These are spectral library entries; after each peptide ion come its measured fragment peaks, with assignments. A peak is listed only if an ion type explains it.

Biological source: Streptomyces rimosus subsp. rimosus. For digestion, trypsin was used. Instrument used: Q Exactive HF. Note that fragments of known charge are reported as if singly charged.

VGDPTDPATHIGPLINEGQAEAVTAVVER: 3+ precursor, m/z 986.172
mz 2685.375 abund 19 [y26]
mz 2372.270 abund 74 [y23]
mz 2355.234 abund 17 [y23-NH3]
mz 1484.772 abund 25 [b15]
mz 1472.738 abund 58 [y14]
mz 1358.693 abund 30 [y13]
mz 1229.651 abund 79 [y12]
mz 1172.629 abund 23 [y11]
mz 1161.551 abund 20 [b12]
mz 1104.536 abund 18 [b11]
mz 1102.584 abund 22 [y21²⁺]
mz 1044.569 abund 100 [y10]
mz 991.466 abund 15 [b10]
mz 973.536 abund 96 [y9]
mz 864.422 abund 35 [b17²⁺]
mz 844.492 abund 78 [y8]
mz 773.450 abund 61 [y7]
mz 674.386 abund 61 [y6]
mz 585.253 abund 31 [b6]
mz 573.338 abund 17 [y5]
mz 403.229 abund 16 [y3]
mz 329.188 abund 14 [y6-NH3²⁺]
mz 314.134 abund 44 [internal DPT]
mz 296.123 abund 16 [internal DPT-H2O]
mz 272.125 abund 15 [b3]
P(correct): 0.99

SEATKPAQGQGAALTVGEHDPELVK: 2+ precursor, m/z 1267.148
mz 2533.284 abund 100 [parent]
mz 2387.194 abund 12 [b24]
mz 2369.198 abund 4 [b24-H2O]
mz 2317.223 abund 4 [y23]
mz 2175.043 abund 5 [b22]
mz 2145.139 abund 5 [y21]
mz 2017.045 abund 35 [y20]
mz 1999.022 abund 4 [y20-H2O]
mz 1948.948 abund 22 [b20]
mz 1720.892 abund 10 [y17]
mz 1407.745 abund 3 [y13]
mz 1223.634 abund 7 [y11]
mz 1122.581 abund 6 [y10]
mz 1023.508 abund 6 [y9]
mz 837.453 abund 7 [y7]
mz 700.389 abund 4 [y6]
mz 585.362 abund 42 [y5]
mz 499.256 abund 3 [b5-H2O]
mz 389.168 abund 13 [b4]
mz 371.156 abund 5 [b4-H2O]
mz 340.185 abund 4 [internal PEL]
mz 288.120 abund 7 [b3]
mz 217.082 abund 6 [b2]
P(correct): 0.99